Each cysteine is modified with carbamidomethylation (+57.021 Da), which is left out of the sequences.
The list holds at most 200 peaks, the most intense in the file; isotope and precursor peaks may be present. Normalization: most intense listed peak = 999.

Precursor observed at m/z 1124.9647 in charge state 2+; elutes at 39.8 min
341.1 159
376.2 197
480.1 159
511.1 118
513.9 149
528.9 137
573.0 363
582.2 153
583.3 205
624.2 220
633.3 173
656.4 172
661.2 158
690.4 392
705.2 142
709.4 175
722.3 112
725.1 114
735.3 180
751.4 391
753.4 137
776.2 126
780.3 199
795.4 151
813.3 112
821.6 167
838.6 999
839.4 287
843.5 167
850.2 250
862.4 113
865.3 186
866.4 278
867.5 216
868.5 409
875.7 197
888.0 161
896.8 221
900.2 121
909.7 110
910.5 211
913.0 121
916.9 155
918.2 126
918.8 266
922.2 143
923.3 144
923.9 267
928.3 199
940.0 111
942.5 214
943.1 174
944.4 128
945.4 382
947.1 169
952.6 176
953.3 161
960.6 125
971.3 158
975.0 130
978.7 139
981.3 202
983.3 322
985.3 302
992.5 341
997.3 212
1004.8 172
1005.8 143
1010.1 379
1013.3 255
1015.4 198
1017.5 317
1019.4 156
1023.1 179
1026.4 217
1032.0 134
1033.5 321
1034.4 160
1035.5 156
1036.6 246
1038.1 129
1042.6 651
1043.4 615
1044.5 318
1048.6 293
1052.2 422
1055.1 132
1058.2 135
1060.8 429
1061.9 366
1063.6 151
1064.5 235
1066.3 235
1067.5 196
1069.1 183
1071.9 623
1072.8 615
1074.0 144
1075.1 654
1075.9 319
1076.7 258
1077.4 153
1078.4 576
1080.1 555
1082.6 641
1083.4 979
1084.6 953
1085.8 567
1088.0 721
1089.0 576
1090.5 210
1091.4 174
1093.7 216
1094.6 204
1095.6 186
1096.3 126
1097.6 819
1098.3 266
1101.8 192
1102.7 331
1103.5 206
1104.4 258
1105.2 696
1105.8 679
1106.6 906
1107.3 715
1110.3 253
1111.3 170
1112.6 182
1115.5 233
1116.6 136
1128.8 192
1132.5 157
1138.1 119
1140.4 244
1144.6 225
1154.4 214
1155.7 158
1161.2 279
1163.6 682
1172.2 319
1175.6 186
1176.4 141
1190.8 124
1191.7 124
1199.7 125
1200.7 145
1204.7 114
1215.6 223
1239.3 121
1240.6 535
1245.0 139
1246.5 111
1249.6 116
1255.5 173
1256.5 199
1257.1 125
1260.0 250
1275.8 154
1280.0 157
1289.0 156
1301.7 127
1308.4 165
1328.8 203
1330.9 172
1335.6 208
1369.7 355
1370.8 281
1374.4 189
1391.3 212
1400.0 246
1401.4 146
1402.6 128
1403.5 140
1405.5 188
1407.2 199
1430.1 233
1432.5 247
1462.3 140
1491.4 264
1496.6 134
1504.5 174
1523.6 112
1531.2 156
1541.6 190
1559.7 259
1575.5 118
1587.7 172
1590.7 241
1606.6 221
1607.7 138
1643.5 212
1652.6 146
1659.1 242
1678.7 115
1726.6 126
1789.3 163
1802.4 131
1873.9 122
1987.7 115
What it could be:
1. SGSGAAGDGGYEYEEESVQNSR (0.90)
Mods: none | Molecular formula: C90H133N27O41 | Calculated monoisotopic mass: 2247.9152 Da | Matched intensity: 6% | Bond coverage: 6 of 21 | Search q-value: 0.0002
Fragment annotation: y3 = 376.2; y6 = 690.4; y10 = 1240.6; y11 = 1369.7; y17++ = 945.4; b16 = 1559.7; b20 = 1987.7; b13-H2O = 1154.4; b16-H2O = 1541.6; y11 M+1 = 1370.8

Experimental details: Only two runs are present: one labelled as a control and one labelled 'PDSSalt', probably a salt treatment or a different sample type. Digested with trypsin. Fragmentation by CID. Fragment tolerance: 0.5 m/z.